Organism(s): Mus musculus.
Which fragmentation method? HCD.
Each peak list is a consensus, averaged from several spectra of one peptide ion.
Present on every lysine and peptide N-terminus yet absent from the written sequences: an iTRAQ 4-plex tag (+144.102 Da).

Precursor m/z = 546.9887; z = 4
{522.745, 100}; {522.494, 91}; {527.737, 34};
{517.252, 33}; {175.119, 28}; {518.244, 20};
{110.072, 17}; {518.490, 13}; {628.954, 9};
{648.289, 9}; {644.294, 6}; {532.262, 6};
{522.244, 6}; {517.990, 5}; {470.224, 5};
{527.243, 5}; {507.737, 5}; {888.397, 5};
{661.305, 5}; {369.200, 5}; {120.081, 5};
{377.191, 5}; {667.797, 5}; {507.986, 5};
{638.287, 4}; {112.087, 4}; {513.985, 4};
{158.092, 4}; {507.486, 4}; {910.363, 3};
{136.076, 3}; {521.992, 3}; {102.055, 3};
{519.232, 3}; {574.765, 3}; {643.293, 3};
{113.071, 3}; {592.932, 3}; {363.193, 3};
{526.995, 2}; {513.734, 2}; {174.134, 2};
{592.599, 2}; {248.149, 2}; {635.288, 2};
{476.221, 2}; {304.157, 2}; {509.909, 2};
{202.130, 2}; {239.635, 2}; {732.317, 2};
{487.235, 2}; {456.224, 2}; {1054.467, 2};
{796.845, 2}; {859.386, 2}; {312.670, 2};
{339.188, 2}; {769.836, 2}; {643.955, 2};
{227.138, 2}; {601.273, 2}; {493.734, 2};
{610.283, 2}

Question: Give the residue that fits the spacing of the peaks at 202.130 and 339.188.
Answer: It works out to 137.058, which fits histidine (H) (residue mass 137.059).

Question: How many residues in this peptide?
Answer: Residues: 16.

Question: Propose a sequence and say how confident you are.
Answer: GHREEGEDFS[+79.9663]REYGHR
Confidence: 99%

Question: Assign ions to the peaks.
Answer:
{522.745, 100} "parent-H3PO4++++ isotope"; {522.494, 91} "parent-H3PO4++++"; {527.737, 34} "b8++";
{517.252, 33} "y8-H3PO4++"; {175.119, 28} "y1"; {518.244, 20} "unknown";
{110.072, 17} "H immonium"; {518.490, 13} "unknown"; {628.954, 9} "unknown";
{648.289, 9} "unknown"; {644.294, 6} "unknown"; {532.262, 6} "y4";
{522.244, 6} "unknown"; {517.990, 5} "unknown"; {470.224, 5} "b7++";
{527.243, 5} "unknown"; {507.737, 5} "unknown"; {888.397, 5} "b14-H3PO4++";
{661.305, 5} "y5"; {369.200, 5} "y3"; {120.081, 5} "F immonium";
{377.191, 5} "b5++"; {667.797, 5} "y11-H3PO4++"; {507.986, 5} "unknown";
{638.287, 4} "unknown"; {112.087, 4} "R-NH3 immonium"; {513.985, 4} "unknown";
{158.092, 4} "y1-NH3"; {507.486, 4} "unknown"; {910.363, 3} "unknown";
{136.076, 3} "Y immonium"; {521.992, 3} "unknown"; {102.055, 3} "E immonium";
{519.232, 3} "unknown"; {574.765, 3} "y9-H3PO4++"; {643.293, 3} "y5-H2O";
{113.071, 3} "unknown"; {592.932, 3} "unknown"; {363.193, 3} "unknown";
{526.995, 2} "unknown"; {513.734, 2} "unknown"; {174.134, 2} "a1";
{592.599, 2} "unknown"; {248.149, 2} "b3++"; {635.288, 2} "unknown";
{476.221, 2} "unknown"; {304.157, 2} "b4-NH3++"; {509.909, 2} "unknown";
{202.130, 2} "b1"; {239.635, 2} "b3-NH3++"; {732.317, 2} "y12-H3PO4++";
{487.235, 2} "unknown"; {456.224, 2} "unknown"; {1054.467, 2} "b8";
{796.845, 2} "y13-H3PO4++"; {859.386, 2} "unknown"; {312.670, 2} "b4++";
{339.188, 2} "b2"; {769.836, 2} "unknown"; {643.955, 2} "unknown";
{227.138, 2} "unknown"; {601.273, 2} "b9++"; {493.734, 2} "unknown";
{610.283, 2} "unknown"

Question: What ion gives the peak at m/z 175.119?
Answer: m/z 175.119, ion y1, the last residue (R), charge 1+.